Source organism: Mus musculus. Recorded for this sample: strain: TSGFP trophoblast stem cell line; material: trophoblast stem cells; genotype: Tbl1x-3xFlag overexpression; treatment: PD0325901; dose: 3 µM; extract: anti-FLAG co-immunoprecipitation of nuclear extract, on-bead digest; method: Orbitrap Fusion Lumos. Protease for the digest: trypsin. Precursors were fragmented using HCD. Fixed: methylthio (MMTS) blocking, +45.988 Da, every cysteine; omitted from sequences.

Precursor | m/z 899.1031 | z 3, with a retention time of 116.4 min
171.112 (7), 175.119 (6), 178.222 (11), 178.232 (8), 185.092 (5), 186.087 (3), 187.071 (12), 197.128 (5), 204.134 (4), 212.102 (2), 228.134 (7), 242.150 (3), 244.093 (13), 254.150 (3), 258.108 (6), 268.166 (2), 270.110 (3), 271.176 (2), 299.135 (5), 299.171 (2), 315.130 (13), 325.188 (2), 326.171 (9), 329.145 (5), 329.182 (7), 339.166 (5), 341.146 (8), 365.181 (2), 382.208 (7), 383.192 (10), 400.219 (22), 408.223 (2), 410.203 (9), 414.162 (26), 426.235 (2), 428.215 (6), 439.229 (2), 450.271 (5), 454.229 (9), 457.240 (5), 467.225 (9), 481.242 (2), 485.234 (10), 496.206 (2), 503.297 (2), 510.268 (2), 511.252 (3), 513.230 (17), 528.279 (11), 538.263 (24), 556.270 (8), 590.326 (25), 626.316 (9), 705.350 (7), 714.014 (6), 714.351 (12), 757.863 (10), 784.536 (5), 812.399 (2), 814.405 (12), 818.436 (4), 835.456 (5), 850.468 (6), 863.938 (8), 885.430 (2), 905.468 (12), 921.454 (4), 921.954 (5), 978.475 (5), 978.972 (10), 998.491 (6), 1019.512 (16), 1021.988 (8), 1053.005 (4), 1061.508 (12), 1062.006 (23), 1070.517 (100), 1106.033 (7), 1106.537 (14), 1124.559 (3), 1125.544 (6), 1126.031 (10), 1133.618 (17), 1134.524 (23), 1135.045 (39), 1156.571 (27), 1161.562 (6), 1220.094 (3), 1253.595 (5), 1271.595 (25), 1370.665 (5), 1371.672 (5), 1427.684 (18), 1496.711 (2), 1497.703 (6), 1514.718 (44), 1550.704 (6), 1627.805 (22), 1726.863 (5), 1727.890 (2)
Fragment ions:
int GL: 171.112
y1: 175.119
int PS: 185.092
int GE: 187.071
int NL: 228.134
int LGA: 242.150
int GEG: 244.093
b3: 258.108
int PSN: 299.135
int GLGA: 299.171
b4: 315.130
int NDV: 329.145
int NLT: 329.182
a5: 400.219
b5-18: 410.203
int PSND: 414.162
b5: 428.215
a6: 457.240
b6-18: 467.225
b6: 485.234
y4: 503.297
int PSNDV: 513.230
a7: 528.279
b7-18: 538.263
b7: 556.270
y5: 590.326
int PSNDVI: 626.316
y6: 705.350
y13(2+): 714.351
y14(2+): 757.863
y15(2+): 814.405
y7: 818.436
y16(2+): 863.938
y8: 905.468
y17(2+): 921.454
y17(2+) isotope: 921.954
y18(2+): 978.475
y18(2+) isotope: 978.972
y9: 1019.512
y19(2+): 1021.988
y20-18(2+): 1061.508
y20-17(2+): 1062.006
y20(2+): 1070.517
y21(2+): 1106.033
y21(2+) isotope: 1106.537
y22-18(2+): 1125.544
y22-17(2+): 1126.031
y10: 1156.571
y11-18: 1253.595
y11: 1271.595
y12: 1370.665
y12 isotope: 1371.672
y13: 1427.684
y14-18: 1496.711
y14-17: 1497.703
y14: 1514.718
y15: 1627.805
y16: 1726.863
Call: AGEGLGAPSNDVISGVDHNSLDSNLTR [99%]
PTMs: none
Precursor mass error: +1.1 ppm
Bonds covered: 22 of 26
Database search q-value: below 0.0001
From protein: Proline-rich protein 12 (Prr12, E9PYL2)
Protein's organism: Mus musculus
Measured neutral mass: 2694.287 Da
Stretches of unproven order: A1-E3, N24-T26